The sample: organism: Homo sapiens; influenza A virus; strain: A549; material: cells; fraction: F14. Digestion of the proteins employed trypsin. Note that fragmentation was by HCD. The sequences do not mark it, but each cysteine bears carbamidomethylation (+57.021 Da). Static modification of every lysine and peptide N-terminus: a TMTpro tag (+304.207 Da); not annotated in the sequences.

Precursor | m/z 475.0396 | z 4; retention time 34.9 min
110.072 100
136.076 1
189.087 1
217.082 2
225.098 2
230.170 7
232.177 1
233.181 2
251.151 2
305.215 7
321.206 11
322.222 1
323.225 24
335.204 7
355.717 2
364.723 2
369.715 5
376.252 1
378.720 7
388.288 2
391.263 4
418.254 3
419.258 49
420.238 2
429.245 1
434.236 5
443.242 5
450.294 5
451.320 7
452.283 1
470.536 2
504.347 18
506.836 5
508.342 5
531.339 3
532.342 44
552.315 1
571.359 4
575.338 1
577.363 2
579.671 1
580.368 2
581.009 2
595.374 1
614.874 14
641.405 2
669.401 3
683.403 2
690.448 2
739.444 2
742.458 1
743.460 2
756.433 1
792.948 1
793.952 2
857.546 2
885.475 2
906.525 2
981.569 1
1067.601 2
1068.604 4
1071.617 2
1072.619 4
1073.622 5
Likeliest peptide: LNHSEKEK (prob. 95%)
Calculated monoisotopic mass: 1896.1250 Da | Matched intensity: 59% | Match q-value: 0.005 | Source protein: Rho-associated protein kinase 1 (ROCK1, Q13464) | Location: 659-666 | Measured neutral mass: 1896.129 Da | Termini: one end was not made by the enzyme
Interpreted peaks:
y1 451.320
y2 580.368
y3(2+) 506.836
y4(2+) 571.359
y5(2+) 614.874
y6(2+) 683.403
b2 532.342
b3 669.401
b3(2+) 335.204
b4 756.433
b4(2+) 378.720
b5 885.475
b5(2+) 443.242
b4-18(2+) 369.715
b5-18(2+) 434.236
a2 504.347
a3 641.405
prec-18(4+) 470.536
SE-28 internal 189.087
SE internal 217.082
HS internal 225.098
imm H 110.072
whole tag 305.215